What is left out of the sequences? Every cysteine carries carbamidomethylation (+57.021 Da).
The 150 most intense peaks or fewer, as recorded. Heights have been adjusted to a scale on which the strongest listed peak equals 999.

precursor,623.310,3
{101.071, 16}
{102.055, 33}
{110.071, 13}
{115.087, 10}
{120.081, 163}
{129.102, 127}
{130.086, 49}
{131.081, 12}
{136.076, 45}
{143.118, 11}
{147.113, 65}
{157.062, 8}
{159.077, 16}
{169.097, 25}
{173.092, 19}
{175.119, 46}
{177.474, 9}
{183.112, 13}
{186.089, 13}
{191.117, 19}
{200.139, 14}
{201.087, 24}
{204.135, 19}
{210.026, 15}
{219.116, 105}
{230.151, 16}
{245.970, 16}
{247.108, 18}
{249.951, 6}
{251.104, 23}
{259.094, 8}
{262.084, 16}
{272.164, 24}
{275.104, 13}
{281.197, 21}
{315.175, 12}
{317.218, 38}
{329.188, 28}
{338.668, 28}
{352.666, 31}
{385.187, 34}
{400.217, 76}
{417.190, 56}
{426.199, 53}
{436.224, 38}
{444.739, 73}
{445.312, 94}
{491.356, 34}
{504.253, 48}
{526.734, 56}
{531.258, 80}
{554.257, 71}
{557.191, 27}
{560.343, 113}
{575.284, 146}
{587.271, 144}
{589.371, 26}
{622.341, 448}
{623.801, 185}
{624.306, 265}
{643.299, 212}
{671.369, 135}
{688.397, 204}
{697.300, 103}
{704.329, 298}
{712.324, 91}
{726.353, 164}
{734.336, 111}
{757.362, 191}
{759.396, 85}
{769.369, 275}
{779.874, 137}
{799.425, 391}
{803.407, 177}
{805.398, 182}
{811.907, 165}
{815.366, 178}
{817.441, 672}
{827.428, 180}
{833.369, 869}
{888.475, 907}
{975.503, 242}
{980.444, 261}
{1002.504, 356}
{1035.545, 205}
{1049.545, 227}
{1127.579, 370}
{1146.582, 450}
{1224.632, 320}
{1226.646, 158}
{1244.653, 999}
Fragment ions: [(147.113, "y1"), (317.218, "y3"), (445.312, "y4"), (560.343, "y5"), (688.397, "y6"), (817.441, "y7"), (888.475, "y8"), (444.739, "y8 2+"), (1035.545, "y9"), (247.108, "b2"), (504.253, "b4"), (575.284, "b5"), (704.329, "b6"), (352.666, "b6 2+"), (833.369, "b7"), (417.190, "b7 2+"), (980.444, "b8"), (129.102, "y1-H2O"), (130.086, "y1-NH3"), (272.164, "y5-NH3 2+"), (671.369, "y6-NH3"), (799.425, "y7-H2O"), (400.217, "y7-H2O 2+"), (436.224, "y8-NH3 2+"), (1146.582, "y10-H2O"), (183.112, "b2-CH4SO"), (769.369, "b7-CH4SO"), (815.366, "b7-H2O"), (219.116, "a2"), (173.092, "int(EA-CO)"), (200.139, "int(KA)"), (201.087, "int(EA)"), (259.094, "int(EE)"), (101.071, "Imm-Q"), (102.055, "Imm-E"), (120.081, "Imm-F")]
Call: M[+15.9949]VKEAEEFAEQDKAVK (firm)
Modified residues: oxidation on M1
Formula: C80H130N20O29S
Intensity explained: 50%
Cleavages seen: 12 of 15
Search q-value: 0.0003
Measured neutral mass: 1866.908 Da

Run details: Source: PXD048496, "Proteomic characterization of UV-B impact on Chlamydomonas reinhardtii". Source species: Chlamydomonas reinhardtii. Sample details: material: cells, membrane-enriched pellet; treatment: control (UV-B blocked); time: 16 h; medium: High Salt Medium. enzyme=trypsin. Spectrometer: Q Exactive HF.